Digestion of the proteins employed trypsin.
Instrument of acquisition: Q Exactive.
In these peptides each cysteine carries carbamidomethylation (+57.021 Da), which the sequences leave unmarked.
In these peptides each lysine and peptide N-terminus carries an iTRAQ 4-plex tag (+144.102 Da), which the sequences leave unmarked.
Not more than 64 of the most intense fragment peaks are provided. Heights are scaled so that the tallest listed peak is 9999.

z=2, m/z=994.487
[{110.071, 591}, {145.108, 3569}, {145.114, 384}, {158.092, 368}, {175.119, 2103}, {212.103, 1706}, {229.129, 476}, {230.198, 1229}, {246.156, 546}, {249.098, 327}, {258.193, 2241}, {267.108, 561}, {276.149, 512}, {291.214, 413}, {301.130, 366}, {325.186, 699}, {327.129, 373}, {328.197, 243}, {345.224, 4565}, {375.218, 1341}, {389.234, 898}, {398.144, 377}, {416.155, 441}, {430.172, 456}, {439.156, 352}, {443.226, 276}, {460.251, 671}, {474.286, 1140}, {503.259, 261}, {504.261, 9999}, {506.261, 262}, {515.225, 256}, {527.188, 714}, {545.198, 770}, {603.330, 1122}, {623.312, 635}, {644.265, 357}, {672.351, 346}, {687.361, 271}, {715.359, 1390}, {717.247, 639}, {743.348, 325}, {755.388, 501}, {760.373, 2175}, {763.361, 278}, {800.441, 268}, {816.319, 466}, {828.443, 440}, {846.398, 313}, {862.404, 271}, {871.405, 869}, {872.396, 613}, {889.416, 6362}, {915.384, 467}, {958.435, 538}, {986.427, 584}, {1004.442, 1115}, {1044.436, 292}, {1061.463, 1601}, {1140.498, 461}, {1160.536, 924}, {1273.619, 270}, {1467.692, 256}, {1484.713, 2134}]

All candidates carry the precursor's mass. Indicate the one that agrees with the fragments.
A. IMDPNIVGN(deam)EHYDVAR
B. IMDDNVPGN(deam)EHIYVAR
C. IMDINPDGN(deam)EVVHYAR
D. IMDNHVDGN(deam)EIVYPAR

Chosen: A (IMDPNIVGN(deam)EHYDVAR).

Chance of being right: 0.99
Assigned peaks:
110.071 immonium H
145.108 tag ion
158.092 y1-NH3
175.119 y1
212.103 int. PN
229.129 y2-NH3
230.198 a1
246.156 y2
249.098 int. EH-H2O
258.193 b1
267.108 int. EH
301.130 int. HY
325.186 int. PNI
327.129 int. DPN
328.197 y3-NH3
345.224 y3
389.234 b2
416.155 int. HYD
430.172 int. EHY
439.156 int. GN(deam)EH
443.226 y4-NH3
460.251 y4
504.261 b3
515.225 int. HYDV
545.198 int. N(deam)EHY
623.312 y5
687.361 a5
715.359 b5
743.348 y6-NH3
760.373 y6
800.441 a6
828.443 b6
871.405 y7-H2O
872.396 y7-NH3
889.416 y7
986.427 y8-H2O
1004.442 y8
1044.436 y9-NH3
1061.463 y9
1160.536 y10
1273.619 y11
1467.692 y13-NH3
1484.713 y13